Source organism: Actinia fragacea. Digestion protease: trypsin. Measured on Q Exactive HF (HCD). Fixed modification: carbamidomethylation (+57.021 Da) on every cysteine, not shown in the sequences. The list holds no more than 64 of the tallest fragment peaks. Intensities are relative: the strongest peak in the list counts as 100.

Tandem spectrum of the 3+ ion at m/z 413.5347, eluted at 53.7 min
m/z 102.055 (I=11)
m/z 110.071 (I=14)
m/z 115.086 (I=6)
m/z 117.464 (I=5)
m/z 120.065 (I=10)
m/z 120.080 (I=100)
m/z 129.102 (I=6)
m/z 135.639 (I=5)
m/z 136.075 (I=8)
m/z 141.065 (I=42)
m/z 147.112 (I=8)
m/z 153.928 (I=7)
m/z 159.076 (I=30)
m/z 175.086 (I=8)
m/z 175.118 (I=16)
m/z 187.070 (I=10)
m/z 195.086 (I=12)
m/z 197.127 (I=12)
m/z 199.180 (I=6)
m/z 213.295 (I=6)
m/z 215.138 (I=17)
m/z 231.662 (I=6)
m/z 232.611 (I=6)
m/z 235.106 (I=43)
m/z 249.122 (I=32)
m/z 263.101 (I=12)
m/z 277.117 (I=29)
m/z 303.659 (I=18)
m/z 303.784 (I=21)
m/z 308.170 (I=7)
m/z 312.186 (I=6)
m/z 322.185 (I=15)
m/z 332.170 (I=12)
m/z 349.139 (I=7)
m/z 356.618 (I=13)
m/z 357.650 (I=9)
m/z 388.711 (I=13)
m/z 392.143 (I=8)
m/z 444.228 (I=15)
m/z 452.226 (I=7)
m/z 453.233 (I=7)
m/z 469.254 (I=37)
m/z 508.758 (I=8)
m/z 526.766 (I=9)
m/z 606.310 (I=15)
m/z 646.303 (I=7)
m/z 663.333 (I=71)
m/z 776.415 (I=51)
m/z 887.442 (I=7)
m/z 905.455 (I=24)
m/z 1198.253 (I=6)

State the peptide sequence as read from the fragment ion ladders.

The precursor appears at m/z 413.5347 with charge 3+; its neutral mass is 1237.582 Da.

y series, reading in from the C-terminus, initial value water plus a proton (19.018):
y1 175.118: +156.100 = R
y2 322.185: +147.067 = F
y3 469.254: +147.069 = F
y4 606.310: +137.056 = H
y5 663.333: +57.023 = G
y6 776.415: +113.082 = L/I
y7 905.455: +129.040 = E
Gap between the last y ion and the whole peptide (MH+): 333.13 = a gap that fits F + W, or M(+15.99) + W (order open)

These steps get as far as (333.13 Da)ELGHFFR, leaving the gaps open. L stands for leucine or isoleucine, which have the same mass.

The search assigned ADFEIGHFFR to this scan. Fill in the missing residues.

333.13: ADF, 333.132 by calculation
Total: 1237.588 Da calculated, 1237.582 Da from the precursor.

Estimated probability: 0.99
Assigned peaks: 175.118 = y1 | 322.185 = y2 | 469.254 = y3 | 606.310 = y4 | 303.659 = y4++ | 663.333 = y5 | 332.170 = y5++ | 776.415 = y6 | 388.711 = y6++ | 905.455 = y7 | 453.233 = y7++ | 526.766 = y8++ | 187.070 = b2 | 452.226 = y3-NH3 | 646.303 = y5-NH3 | 887.442 = y7-H2O | 444.228 = y7-H2O++ | 159.076 = a2 | 195.086 = GH internal | 235.106 = DF-CO internal | 249.122 = FE-CO internal | 263.101 = DF internal | 277.117 = FE internal | 308.170 = IGH internal | 392.143 = DFE internal | 102.055 = immonium E | 110.071 = immonium H | 120.080 = immonium F